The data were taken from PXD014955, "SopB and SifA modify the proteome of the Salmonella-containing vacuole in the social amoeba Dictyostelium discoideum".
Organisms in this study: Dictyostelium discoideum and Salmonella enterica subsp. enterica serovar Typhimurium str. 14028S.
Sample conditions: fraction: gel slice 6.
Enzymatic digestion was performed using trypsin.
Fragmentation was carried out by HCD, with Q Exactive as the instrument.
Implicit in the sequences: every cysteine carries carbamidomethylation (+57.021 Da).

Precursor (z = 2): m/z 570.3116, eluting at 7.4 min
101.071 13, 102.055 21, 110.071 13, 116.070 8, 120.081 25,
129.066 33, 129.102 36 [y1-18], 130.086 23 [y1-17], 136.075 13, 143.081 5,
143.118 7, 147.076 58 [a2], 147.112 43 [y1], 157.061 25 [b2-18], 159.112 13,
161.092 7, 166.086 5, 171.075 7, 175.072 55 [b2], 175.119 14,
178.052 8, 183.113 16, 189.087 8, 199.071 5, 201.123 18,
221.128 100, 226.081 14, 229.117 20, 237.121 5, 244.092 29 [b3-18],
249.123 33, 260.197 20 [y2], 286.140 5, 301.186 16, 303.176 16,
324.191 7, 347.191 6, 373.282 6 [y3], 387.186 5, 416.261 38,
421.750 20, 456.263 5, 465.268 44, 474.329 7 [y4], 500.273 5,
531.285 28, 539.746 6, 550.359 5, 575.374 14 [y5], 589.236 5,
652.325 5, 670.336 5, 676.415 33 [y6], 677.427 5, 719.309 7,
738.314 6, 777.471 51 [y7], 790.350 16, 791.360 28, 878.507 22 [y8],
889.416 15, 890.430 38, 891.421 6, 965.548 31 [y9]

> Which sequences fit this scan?
#1 SSSTTTTTIIK, confident, 99%

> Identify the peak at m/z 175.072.
m/z 175.072 is due to b2, that is, the first 2 residues (SS), charge 1+.

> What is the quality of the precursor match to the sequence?
The m/z calculates to 570.3113, so the error is +0.5 ppm.

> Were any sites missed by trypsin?
Zero missed sites.

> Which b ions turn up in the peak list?
b2.